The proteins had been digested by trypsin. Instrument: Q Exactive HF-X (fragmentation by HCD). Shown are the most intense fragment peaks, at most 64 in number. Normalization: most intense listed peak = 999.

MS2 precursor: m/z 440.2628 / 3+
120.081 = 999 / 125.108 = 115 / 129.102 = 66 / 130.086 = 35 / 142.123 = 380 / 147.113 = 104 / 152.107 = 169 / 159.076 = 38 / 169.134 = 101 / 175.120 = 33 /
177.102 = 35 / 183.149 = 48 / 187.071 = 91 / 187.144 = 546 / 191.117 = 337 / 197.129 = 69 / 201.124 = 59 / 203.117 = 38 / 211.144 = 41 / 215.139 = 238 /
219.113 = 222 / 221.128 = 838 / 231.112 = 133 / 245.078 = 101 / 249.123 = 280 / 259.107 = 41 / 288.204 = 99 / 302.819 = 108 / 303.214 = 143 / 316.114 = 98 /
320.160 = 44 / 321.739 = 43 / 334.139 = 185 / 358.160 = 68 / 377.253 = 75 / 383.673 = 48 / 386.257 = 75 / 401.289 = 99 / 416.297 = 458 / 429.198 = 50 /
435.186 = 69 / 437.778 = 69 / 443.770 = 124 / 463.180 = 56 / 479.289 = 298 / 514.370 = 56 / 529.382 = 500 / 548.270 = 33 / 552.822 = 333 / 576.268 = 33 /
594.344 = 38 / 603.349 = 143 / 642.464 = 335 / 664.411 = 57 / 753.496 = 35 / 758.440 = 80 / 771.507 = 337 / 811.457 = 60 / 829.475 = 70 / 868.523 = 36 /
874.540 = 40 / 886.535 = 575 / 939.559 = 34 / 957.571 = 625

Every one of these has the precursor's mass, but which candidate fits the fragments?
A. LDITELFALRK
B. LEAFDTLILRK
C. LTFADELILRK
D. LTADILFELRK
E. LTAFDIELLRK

LTFADELILRK, listed as C.

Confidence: confident, 99%
Peak identities: {"y1": 147.113, "y2": 303.214, "y3": 416.297, "y4": 529.382, "y5": 642.464, "y5++": 321.739, "y6": 771.507, "y6++": 386.257, "y7": 886.535, "y7++": 443.770, "y8": 957.571, "y8++": 479.289, "y9++": 552.822, "y10++": 603.349, "b2": 215.139, "b5": 548.270, "y1-H2O": 129.102, "y1-NH3": 130.086, "y6-H2O": 753.496, "y6-H2O++": 377.253, "y7-H2O": 868.523, "y8-H2O": 939.559, "y10-H2O++": 594.344, "b2-H2O": 197.129, "a2": 187.144, "internal AD-CO": 159.076, "internal AD": 187.071, "internal FA-CO": 191.117, "internal FA": 219.113, "internal TF-CO": 221.128, "internal TF-H2O": 231.112, "internal DE": 245.078, "internal TF": 249.123, "internal ADE": 316.114, "internal TFA": 320.160, "internal FAD": 334.139, "internal DEL": 358.160, "internal ADEL": 429.198, "internal TFAD": 435.186, "internal FADE": 463.180, "immonium F": 120.081}